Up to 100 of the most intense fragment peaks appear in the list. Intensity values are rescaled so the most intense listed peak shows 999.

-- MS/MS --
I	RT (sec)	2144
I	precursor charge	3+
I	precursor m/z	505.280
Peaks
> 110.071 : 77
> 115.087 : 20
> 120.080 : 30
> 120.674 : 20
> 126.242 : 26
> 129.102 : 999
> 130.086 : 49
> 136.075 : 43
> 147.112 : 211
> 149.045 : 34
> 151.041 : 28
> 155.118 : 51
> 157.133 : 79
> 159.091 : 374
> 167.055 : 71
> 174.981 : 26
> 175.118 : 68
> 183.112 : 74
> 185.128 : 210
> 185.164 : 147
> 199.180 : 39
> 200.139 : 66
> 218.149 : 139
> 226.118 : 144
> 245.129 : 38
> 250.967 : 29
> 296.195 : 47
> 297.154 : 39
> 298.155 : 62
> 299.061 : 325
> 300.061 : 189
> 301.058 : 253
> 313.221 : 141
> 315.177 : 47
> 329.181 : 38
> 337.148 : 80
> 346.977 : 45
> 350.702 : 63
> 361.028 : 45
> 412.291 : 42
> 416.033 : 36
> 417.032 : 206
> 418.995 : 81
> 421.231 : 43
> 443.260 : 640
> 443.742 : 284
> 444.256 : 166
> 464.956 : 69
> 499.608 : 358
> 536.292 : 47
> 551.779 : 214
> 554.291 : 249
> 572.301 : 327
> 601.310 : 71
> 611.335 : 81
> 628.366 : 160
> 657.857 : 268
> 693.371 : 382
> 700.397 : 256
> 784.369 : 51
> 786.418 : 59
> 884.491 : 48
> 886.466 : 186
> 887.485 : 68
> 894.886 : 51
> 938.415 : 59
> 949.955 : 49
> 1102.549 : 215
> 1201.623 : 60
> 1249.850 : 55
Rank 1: KALVSEWKEPQAK 90%
Calculated monoisotopic mass: 1512.8300 Da
Bond coverage: 10 of 12
Source protein: DNA damage-binding protein 1 (DDB1, Q16531)
Species: Homo sapiens
Precursor neutral mass: 1512.818 Da
Peak annotations: {"y1-H2O": 129.102, "y1-NH3": 130.086, "y1": 147.112, "internal AL-CO": 157.133, "imm(W)": 159.091, "b2-NH3": 183.112, "internal AL": 185.128, "b2": 200.139, "y2": 218.149, "internal PQ": 226.118, "b3-NH3": 296.195, "internal PQA": 297.154, "b3": 313.221, "y3-NH3": 329.181, "y6++": 350.702, "b4": 412.291, "y4": 443.260, "y7++": 443.742, "parent-NH3+++": 499.608, "b9++": 536.292, "y9++": 551.779, "y5-H2O": 554.291, "y5": 572.301, "y10++": 601.310, "b6-NH3": 611.335, "b6": 628.366, "y11++": 657.857, "y12++": 693.371, "y6": 700.397, "y7": 886.466, "y9": 1102.549, "y10": 1201.623}

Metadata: The specimen is from Homo sapiens. Fragmentation mode: HCD.